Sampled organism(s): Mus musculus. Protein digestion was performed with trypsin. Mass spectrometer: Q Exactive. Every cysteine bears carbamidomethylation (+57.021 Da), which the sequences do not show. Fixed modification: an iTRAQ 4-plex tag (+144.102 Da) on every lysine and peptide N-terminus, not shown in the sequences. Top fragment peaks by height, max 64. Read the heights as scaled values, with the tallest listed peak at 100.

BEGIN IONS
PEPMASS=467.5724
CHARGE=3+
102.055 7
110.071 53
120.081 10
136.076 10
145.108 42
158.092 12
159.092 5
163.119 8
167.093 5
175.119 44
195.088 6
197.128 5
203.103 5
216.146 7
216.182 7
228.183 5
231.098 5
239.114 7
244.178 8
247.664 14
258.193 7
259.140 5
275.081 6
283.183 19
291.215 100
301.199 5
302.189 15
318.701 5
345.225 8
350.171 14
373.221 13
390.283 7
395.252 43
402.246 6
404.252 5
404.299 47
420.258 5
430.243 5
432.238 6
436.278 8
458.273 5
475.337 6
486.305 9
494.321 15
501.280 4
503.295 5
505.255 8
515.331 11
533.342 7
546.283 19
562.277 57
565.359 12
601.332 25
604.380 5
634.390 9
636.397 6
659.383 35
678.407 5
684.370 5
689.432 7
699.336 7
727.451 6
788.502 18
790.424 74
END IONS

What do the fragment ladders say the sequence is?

Taking the precursor at m/z 467.5724 with its charge of 3+, we get a neutral mass of 1399.695 Da.

y series from the C-terminal end, starting value H2O + H+ (19.018):
y1 175.119: +156.101 = R
y3 345.225: +170.106 = a mass that would fit A + V, or G + L/I
y4 505.255: +160.030 = C(+57.02)
y5 562.277: +57.022 = G
y6 699.336: +137.059 = H
From the last y ion to the whole peptide (MH+): 701.37 = residues left unassigned

b series, read from the N-terminus, starting from a proton (1.007):
b1 244.178: +243.171 = V with the terminal +144.10
b2 373.221: +129.043 = E
b3 486.305: +113.084 = L/I
b4 601.332: +115.027 = D

Given the precursor mass, the b ion at 601.332 and the y ion at 699.336 break bonds that are 101.04 apart: T

These singly charged ions give only part of the sequence: VELDTHGC(170.106 Da)R. Leu and Ile weigh the same, so both are written L.

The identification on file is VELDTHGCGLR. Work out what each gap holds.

Gap 170.106 -> GL (170.106)
Peptide mass: 1399.700 Da (calculated).

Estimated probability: 99%
Labelled peaks: 175.12 -> y1, 345.23 -> y3, 505.26 -> y4, 562.28 -> y5, 699.34 -> y6, 350.17 -> y6++, 244.18 -> b1, 373.22 -> b2, 486.31 -> b3, 601.33 -> b4, 158.09 -> y1-NH3, 684.37 -> b5-H2O, 216.18 -> a1, 275.08 -> int. GCG, 102.06 -> Imm-E, 110.07 -> Imm-H, 145.11 -> intact tag